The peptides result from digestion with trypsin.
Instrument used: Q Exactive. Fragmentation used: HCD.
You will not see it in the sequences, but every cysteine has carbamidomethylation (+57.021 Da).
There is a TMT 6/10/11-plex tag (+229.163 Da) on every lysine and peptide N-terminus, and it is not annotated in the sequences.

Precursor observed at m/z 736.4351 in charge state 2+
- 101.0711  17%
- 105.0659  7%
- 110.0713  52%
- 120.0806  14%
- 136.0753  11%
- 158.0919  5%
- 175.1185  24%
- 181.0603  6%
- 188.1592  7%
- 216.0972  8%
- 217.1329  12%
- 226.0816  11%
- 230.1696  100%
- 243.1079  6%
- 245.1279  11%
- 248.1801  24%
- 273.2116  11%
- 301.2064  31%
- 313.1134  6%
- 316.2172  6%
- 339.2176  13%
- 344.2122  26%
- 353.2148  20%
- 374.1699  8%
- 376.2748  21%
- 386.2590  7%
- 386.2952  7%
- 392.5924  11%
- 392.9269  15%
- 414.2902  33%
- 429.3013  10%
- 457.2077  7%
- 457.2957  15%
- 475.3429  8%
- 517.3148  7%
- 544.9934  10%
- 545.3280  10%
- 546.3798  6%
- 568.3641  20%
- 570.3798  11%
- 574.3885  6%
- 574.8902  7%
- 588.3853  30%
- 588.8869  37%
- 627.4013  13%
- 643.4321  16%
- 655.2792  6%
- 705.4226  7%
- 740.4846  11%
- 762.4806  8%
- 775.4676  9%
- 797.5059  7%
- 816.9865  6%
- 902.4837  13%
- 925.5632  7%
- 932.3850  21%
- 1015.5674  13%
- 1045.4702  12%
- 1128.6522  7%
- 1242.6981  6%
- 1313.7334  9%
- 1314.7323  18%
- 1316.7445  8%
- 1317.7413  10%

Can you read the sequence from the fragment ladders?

Precursor m/z 736.4351, charge 2+, neutral mass 1470.856 Da.

y ions, from the C-terminus, starting at water plus a proton (19.018):
y1 175.1185: +156.1007 = R
y(n) 902.4837: +727.3652 = a gap (residues unknown)
y(n) 1015.5674: +113.0837 = L/I
y(n) 1128.6522: +113.0848 = L/I
The whole peptide (MH+) lies 343.21 above the last y ion, matching N with the terminal +229.16

The b ladder begins at 1.007 (a proton) and is read from the N-terminus:
b1 344.2122: +343.2049 = N with the terminal +229.16
b2 457.2957: +113.0835 = L/I
b3 570.3798: +113.0841 = L/I
b4 627.4013: +57.0215 = G
b5 740.4846: +113.0833 = L/I
b6 797.5059: +57.0213 = G
b7 925.5632: +128.0573 = Q

Given the precursor mass, the b ion at 925.5632 and the y ion at 175.1185 break bonds that are 372.19 apart: a gap (residues unknown)

Putting the steps together: NLLGLGQ[372.19 Da]R. This is not a full sequence. Mass does not tell L from I, so L stands for either.

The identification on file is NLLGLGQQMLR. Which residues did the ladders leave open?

372.19 Da is QML, whose residues add up to 372.183.
The whole peptide comes to 1470.854 Da, against 1470.856 measured.

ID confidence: 99%
Assigned peaks: [(230.1696, "tag ion"), (344.2122, "b1"), (175.1185, "y1"), (101.0711, "imm Q"), (457.2957, "b2"), (627.4013, "b4"), (902.4837, "y8"), (1015.5674, "y9"), (740.4846, "b5"), (570.3798, "b3"), (429.3013, "a2"), (1128.6522, "y10"), (797.5059, "b6"), (925.5632, "b7"), (316.2172, "a1"), (158.0919, "y1-NH3")]